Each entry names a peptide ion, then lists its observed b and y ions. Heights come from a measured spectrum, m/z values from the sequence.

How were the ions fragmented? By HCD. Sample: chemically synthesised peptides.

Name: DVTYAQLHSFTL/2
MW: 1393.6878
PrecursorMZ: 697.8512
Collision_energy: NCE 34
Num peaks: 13
132.102 18 y1
215.103 100 b2
233.150 45 y2
316.150 43 b3
479.214 6 b4
604.309 43 y5
717.393 11 y6
845.452 9 y7
916.489 37 y8
928.452 7 b8
1015.484 7 b9
1079.552 14 y9
1180.600 16 y10

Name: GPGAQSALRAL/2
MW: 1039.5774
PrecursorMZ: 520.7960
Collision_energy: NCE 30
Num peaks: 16
132.102 61 y1
155.081 38 b2
203.139 9 y2
212.103 37 b3
283.140 43 b4
359.240 15 y3
411.199 13 b5
419.730 11 b9 2+
455.249 12 b10 2+
472.324 15 y4
492.285 54 y10 2+
543.361 32 y5
630.393 100 y6
758.452 81 y7
829.489 16 y8
886.510 54 y9

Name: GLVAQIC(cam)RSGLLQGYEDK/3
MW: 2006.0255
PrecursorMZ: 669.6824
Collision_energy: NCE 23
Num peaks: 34
147.113 1 y1
171.113 19 b2
262.140 3 y2
270.181 28 b3
341.218 10 b4
370.167 2 y6 2+
391.182 2 y3
426.709 5 y7 2+
449.750 2 b8 2+
469.277 5 b5
493.266 3 b9 2+
521.777 5 b10 2+
554.246 2 y4
578.319 11 b11 2+
582.361 5 b6
611.267 17 y5
633.328 6 y11 2+
634.861 7 b12 2+
698.890 6 b13 2+
713.343 25 y12 2+
739.326 17 y6
742.392 1 b7
769.885 36 y13 2+
833.914 46 y14 2+
852.410 18 y7
869.433 100 y15 2+
918.967 44 y16 2+
965.494 3 y8
985.525 2 b9
1022.515 2 y9
1042.546 4 b10
1109.547 2 y10
1155.630 6 b11
1268.714 2 b12

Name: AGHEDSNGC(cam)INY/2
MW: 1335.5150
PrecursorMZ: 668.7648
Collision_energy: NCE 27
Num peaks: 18
182.081 22 y1
266.125 6 b3
296.124 68 y2
356.138 2 b7 2+
384.649 26 b8 2+
395.167 10 b4
409.208 8 y3
464.664 15 b9 2+
510.194 11 b5
521.206 8 b10 2+
569.239 3 y4
578.228 4 b11 2+
597.226 7 b6
711.269 17 b7
768.291 30 b8
928.321 100 b9
1041.405 58 b10
1155.448 12 b11

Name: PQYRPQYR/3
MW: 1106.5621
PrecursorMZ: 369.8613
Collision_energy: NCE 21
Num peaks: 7
175.119 1 y1
226.119 7 b2
273.145 2 b4 2+
360.201 2 y5 2+
441.733 65 y6 2+
505.762 100 y7 2+
563.294 3 y4